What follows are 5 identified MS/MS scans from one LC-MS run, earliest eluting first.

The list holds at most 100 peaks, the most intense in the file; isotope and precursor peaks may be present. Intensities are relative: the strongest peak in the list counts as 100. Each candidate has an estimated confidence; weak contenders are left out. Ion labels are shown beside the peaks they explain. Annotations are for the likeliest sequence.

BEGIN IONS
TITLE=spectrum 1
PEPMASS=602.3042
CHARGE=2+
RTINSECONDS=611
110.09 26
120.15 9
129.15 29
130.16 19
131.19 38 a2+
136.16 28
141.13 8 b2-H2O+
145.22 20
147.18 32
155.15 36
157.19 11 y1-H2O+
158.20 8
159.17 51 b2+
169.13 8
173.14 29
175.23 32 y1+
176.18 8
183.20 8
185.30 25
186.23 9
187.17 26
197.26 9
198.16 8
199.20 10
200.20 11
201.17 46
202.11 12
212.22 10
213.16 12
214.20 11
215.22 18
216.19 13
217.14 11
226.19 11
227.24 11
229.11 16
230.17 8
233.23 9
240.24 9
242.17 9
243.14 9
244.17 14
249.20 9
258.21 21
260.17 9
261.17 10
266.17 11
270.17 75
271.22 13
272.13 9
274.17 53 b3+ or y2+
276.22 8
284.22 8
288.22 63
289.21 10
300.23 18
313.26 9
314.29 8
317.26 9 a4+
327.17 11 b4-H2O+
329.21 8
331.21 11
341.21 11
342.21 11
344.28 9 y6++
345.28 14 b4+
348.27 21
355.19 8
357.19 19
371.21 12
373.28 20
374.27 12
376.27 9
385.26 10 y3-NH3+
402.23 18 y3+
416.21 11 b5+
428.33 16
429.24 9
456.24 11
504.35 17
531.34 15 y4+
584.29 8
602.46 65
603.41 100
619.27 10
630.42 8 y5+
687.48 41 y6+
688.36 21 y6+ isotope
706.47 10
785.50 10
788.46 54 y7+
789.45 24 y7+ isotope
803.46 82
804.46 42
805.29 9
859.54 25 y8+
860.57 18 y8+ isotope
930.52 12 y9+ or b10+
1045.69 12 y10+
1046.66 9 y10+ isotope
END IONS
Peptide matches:
  SADAATGVEQVR | 99%
Formula: C48H82N16O20
Monoisotopic mass: 1202.5891 Da
Precursor error: +3.9 ppm
Bond coverage: 8 of 11
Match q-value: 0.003

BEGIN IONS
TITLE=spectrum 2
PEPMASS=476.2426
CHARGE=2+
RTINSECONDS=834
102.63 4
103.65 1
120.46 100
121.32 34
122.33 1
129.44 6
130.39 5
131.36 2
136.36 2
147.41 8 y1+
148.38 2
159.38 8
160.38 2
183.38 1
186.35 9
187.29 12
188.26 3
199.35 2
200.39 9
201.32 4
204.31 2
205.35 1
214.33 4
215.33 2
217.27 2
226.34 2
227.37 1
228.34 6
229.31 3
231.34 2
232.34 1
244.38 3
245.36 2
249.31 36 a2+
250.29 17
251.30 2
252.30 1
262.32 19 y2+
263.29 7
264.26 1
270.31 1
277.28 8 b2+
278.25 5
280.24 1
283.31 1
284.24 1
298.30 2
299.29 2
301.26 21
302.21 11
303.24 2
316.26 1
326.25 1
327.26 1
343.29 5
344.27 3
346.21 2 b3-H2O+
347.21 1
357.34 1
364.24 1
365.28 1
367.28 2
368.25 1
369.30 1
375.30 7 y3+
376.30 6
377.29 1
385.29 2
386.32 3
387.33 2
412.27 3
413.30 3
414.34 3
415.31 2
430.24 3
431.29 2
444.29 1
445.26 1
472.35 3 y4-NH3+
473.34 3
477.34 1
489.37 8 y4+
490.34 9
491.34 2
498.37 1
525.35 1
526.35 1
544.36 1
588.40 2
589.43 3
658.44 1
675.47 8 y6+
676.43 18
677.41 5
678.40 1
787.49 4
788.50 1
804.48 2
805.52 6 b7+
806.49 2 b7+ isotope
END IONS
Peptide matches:
  FESVNIDK | 99%
Formula: C42H66N10O15
Monoisotopic mass: 950.4709 Da
Precursor error: -0.3 ppm
Bond coverage: 5 of 7
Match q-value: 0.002

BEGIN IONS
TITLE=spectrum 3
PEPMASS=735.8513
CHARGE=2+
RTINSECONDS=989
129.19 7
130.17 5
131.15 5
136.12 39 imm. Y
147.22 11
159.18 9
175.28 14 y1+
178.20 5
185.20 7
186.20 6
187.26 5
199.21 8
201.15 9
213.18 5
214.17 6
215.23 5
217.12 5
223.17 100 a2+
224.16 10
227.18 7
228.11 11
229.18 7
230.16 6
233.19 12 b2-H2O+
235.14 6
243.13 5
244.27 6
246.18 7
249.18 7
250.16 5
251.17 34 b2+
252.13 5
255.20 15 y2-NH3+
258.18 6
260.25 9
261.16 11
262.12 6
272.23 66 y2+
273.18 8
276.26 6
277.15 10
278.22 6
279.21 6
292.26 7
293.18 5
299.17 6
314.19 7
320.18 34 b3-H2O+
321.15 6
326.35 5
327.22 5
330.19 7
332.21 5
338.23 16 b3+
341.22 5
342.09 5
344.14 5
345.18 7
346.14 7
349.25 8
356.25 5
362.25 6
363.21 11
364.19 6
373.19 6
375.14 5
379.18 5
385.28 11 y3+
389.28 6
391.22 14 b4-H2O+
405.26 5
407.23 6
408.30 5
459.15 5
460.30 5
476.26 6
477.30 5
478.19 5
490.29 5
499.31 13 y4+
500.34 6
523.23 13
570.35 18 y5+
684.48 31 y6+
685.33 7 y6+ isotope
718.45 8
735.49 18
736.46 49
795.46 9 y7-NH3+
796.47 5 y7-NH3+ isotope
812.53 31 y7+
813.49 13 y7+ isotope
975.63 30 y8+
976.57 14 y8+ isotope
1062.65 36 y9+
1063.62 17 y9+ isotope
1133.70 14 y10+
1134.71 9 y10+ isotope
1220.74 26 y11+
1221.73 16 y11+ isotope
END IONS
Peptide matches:
  SYSASYQNANIPR | 99%
Formula: C63H95N19O22
Monoisotopic mass: 1469.6899 Da
Precursor error: -1.3 ppm
Bond coverage: 11 of 12
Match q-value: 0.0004

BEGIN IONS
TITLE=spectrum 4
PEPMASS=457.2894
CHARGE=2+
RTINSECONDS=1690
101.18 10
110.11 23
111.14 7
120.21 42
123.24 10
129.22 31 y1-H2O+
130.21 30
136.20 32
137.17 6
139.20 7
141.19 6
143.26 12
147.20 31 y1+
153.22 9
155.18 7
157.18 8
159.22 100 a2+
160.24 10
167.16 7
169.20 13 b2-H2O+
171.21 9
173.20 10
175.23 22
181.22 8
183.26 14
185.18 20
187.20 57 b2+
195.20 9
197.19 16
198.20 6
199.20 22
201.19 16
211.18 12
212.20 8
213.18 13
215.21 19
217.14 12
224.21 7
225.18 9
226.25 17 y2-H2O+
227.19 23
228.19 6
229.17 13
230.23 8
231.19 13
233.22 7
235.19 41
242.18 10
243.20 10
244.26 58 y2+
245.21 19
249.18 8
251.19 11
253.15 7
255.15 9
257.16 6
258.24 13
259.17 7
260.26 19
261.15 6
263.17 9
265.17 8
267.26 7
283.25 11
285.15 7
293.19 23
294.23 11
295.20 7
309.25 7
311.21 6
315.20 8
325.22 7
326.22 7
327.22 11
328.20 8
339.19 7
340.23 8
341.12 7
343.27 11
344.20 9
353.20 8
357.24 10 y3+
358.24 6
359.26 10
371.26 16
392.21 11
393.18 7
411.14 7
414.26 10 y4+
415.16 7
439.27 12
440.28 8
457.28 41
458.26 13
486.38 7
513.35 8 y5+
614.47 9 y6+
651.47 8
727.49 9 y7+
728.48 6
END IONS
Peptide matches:
  SVLTVGLPK | 99%
Formula: C42H76N10O12
Monoisotopic mass: 912.5644 Da
Precursor error: -0.2 ppm
Bond coverage: 7 of 8
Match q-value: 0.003

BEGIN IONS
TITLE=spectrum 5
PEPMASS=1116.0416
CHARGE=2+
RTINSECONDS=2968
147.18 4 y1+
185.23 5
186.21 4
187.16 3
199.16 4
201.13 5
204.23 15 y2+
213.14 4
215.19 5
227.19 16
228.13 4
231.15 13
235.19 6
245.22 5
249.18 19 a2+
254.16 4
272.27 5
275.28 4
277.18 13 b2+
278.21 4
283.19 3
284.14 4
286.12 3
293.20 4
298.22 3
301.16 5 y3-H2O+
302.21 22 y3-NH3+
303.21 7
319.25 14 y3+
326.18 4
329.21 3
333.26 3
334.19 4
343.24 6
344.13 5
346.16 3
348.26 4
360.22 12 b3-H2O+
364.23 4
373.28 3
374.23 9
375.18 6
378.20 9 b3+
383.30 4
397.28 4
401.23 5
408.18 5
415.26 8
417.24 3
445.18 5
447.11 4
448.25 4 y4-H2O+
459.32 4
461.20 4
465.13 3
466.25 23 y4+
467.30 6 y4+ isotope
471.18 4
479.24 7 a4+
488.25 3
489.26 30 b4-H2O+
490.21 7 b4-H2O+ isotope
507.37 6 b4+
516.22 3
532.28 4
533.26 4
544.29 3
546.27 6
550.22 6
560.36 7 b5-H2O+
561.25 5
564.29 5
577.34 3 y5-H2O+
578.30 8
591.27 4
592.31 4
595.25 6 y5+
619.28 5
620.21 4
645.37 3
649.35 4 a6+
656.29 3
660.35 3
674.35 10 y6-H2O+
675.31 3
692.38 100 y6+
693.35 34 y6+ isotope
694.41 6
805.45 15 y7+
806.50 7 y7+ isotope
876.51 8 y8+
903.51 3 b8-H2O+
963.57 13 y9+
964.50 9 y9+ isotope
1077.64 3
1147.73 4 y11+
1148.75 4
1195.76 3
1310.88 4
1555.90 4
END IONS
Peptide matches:
  YLTEAVDEYAISALPEFDGK | 99%
Formula: C102H151N21O35
Monoisotopic mass: 2230.0681 Da
Precursor error: +0.2 ppm
Bond coverage: 13 of 19
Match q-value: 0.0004

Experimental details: This sample is of Apis mellifera origin. Sample conditions: material: hemocytes; extract: cell-surface tryptic shaving peptides. The proteins had been digested by trypsin. Instrument: Orbitrap Exploris 240, HCD. Fragment m/z values are accurate only to about 0.5.